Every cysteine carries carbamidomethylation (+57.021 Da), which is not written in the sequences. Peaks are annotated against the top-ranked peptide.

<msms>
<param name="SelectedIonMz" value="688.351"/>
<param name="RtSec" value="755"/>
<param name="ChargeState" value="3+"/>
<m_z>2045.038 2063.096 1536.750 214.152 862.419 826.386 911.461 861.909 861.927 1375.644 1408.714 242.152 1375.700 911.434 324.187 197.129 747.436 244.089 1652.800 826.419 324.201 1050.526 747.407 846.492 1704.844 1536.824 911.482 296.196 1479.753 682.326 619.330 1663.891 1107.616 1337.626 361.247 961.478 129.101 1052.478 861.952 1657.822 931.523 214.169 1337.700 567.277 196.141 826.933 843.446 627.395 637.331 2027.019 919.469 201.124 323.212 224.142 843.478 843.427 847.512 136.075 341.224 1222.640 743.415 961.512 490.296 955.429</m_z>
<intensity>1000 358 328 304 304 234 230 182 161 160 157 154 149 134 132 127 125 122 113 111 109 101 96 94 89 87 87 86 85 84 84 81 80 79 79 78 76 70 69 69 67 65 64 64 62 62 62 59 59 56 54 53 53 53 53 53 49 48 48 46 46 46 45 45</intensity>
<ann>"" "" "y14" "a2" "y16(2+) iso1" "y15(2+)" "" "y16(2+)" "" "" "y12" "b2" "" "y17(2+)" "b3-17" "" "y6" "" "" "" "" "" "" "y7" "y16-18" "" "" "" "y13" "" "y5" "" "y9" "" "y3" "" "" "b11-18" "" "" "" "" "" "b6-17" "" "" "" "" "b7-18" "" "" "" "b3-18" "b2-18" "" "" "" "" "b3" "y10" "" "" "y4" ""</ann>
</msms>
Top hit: QIVADGAADDNFVKEELTK - 0.99
Mods: none
Chemical formula: C89H143N23O33
Monoisotopic mass: 2062.0219 Da
Intensity explained: 40%
Neutral mass: 2062.031 Da
Stretches of unproven order: Q1-I2, A8-D9, N11-F12, L17-K19

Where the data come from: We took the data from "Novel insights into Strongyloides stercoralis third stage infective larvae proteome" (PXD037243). Derived from Strongyloides stercoralis. The study characterises the proteome of Strongyloides stercoralis infective third-stage larvae (iL3) cultured from the stool of an infected person. Identified proteins were annotated by GO and InterPro terms and screened for low homology and predicted B-cell epitopes to propose serodiagnostic candidates. There is no comparison between conditions. The sample: material: infective third-stage larvae (iL3); time: 3 days agar plate culture; extract: RapiGest SF in TEAB lysate, tryptic digest. Digested with trypsin. Measurements were performed with TripleTOF 5600 as the instrument.